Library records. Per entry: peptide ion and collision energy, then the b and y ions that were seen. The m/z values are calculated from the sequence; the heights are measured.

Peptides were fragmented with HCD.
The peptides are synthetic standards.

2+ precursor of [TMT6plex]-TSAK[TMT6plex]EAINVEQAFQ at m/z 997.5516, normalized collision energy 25
147.076(10) <y1>, 294.145(16) <y2>, 331.218(3) <b1>, 365.182(3) <y3>, 418.250(2) <b2>, 489.287(2) <b3>, 493.241(8) <y4>, 580.358(6) <b7++>
622.283(4) <y5>, 637.379(11) <b8++>, 686.914(17) <b9++>, 721.352(1) <y6>, 751.435(28) <b10++>, 815.464(58) <b11++>, 835.394(3) <y7>, 846.545(3) <b4>
850.983(100) <b12++>, 924.517(59) <b13++>, 975.588(6) <b5>, 1046.625(3) <b6>, 1159.709(7) <b7>, 1273.752(3) <b8>, 1372.820(4) <b9>, 1501.863(3) <b10>
1629.921(1) <b11>, 1700.958(1) <b12>

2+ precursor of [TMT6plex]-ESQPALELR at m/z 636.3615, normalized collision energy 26
175.119(16) <y1>, 288.203(100) <y2>, 359.213(17) <b1>, 446.245(5) <b2>, 574.303(23) <b3>, 698.420(20) <y6>, 742.393(15) <b5>, 855.477(15) <b6>
913.510(22) <y8>, 984.520(92) <b7>, 1097.604(20) <b8>

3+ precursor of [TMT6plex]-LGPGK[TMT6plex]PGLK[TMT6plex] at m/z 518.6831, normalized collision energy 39
322.221(2) <y4++>, 343.254(37) <b1>, 376.276(26) <y1>, 400.276(22) <b2>, 456.308(41) <b5++>, 489.360(6) <y2>, 500.850(6) <y5++>, 529.360(6) <y6++>
533.345(6) <b7++>, 546.381(10) <y3>, 554.350(5) <b4>, 577.887(35) <y7++>, 589.887(6) <b8++>, 606.397(76) <y8++>, 643.434(100) <y4>, 911.608(3) <b5>
1211.788(1) <y8>

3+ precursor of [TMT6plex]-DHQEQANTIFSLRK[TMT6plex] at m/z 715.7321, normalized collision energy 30
345.197(100) <b1>, 376.276(62) <y1>, 434.212(12) <b5++>, 469.730(12) <b6++>, 482.256(25) <b2>, 577.275(25) <b8++>, 610.315(12) <b3>, 703.919(25) <y10++>
739.357(12) <b4>, 768.441(12) <y11++>, 832.470(12) <y12++>, 901.000(38) <y13++>

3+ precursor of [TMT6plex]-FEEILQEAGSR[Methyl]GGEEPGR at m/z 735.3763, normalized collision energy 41
175.119(46) <y1>, 232.140(3) <y2>, 329.193(100) <y3>, 351.164(1) <y7++>, 377.239(14) <b1>, 458.236(13) <y4>, 479.739(1) <y9++>, 506.281(18) <b2>
543.768(18) <y11++>, 587.278(2) <y5>, 635.324(58) <b3>, 644.300(7) <y6>, 672.319(1) <y13++>, 701.321(23) <y7>, 728.861(2) <y14++>, 748.408(44) <b4>
785.403(5) <y15++>, 849.924(4) <y16++>, 861.492(20) <b5>, 873.947(6) <b14++>, 914.445(4) <y17++>, 938.468(8) <b15++>, 989.551(7) <b6>, 1015.492(5) <y10>
1118.593(3) <b7>, 1189.630(1) <b8>